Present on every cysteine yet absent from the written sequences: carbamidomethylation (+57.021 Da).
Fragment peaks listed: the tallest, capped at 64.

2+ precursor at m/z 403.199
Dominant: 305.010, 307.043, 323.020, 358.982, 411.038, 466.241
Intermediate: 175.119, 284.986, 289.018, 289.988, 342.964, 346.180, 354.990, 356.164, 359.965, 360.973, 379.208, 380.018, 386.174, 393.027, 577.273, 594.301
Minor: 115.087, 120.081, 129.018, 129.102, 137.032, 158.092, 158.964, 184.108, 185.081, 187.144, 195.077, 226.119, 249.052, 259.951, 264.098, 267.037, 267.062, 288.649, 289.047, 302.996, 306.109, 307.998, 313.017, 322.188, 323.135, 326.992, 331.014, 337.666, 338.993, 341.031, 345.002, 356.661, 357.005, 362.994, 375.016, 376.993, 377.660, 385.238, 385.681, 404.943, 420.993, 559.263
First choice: NPQSGFR [0.90]
Chemical formula: C34H52N12O11 | Intensity explained: 20% | From protein: 85/88 kDa calcium-independent phospholipase A2 (Pla2g6, P97819) | Position in protein: 64-70 | Taxon: Mus musculus | Measured neutral mass: 804.383 Da | Order not fixed by the main ion series: none
Peak labels: Imm-F 120.08, y1-NH3+ 158.09, y1+ 175.12, a2+ 184.11, b2-NH3+ 195.08, y5-H2O++ 288.65, y2+ 322.19, b3-NH3+ 323.14, y6-NH3++ 337.67, y6++ 346.18, y3+ 379.21, y4+ 466.24, y5-NH3+ 577.27, y5+ 594.30

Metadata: Sample origin: Mus musculus. Sample conditions: strain: N2a; material: cell lysate; treatment: PLA2G6 antibody pull-down; medium: DMEM with 10% fetal bovine serum; extract: co-immunoprecipitation, in-gel trypsin digest. The proteins were cleaved with trypsin. The mass spectrometer used was Q Exactive, with HCD as the fragmentation method.